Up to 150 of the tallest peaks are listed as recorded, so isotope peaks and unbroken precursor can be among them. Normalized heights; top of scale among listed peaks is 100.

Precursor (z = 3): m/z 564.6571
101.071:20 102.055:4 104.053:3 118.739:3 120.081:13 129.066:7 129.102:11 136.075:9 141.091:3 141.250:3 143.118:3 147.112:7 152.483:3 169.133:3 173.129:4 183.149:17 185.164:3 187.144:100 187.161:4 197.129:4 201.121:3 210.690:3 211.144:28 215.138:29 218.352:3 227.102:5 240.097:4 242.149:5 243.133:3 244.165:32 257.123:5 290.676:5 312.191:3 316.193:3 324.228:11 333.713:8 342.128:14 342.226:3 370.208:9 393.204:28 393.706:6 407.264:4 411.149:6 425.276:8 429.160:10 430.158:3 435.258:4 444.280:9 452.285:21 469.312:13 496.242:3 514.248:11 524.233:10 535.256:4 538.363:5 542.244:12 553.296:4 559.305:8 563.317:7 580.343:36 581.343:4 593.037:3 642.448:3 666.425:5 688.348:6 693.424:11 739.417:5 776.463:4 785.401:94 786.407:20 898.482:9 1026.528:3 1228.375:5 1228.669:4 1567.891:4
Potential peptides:
  TLPLLQQLPEDSLPK [99%]
Modifications: none | Theoretical neutral mass: 1690.9505 Da | Precursor error: -0.6 ppm | Cleavages seen: 11 of 14 | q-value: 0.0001 | Residues the ladder does not order: T1-L2, S12-L13
Fragment matches: 101.071: Imm-Q | 102.055: Imm-E | 129.102: y1-H2O | 147.112: y1 | 173.129: SL-CO internal | 183.149: LP-CO internal | 187.144: a2 | 197.129: b2-H2O | 201.121: SL internal | 211.144: LP internal | 215.138: b2 | 227.102: PE internal | 242.149: LQ internal | 244.165: y2 | 257.123: QQ internal | 312.191: b3 | 324.228: LPL internal | 342.128: PED internal | 370.208: LQQ internal | 393.204: y7++ | 393.706: y7++ iso1 | 407.264: b4-H2O | 425.276: b4 | 429.160: PEDS internal | 444.280: y4 | 452.285: PLLQ internal | 538.363: b5 | 542.244: PEDSL internal | 559.305: y5 | 580.343: PLLQQ internal | 581.343: PLLQQ internal iso1 | 688.348: y6 | 693.424: PLLQQL internal | 739.417: y13++ | 776.463: b7-H2O | 785.401: y7 | 786.407: y7 iso1 | 898.482: y8

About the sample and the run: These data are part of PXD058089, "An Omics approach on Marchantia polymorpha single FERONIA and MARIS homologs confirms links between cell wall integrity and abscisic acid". Material from Marchantia polymorpha was analysed. Proteins were proteolysed with trypsin. Spectra from Q Exactive Plus, fragmentation method HCD.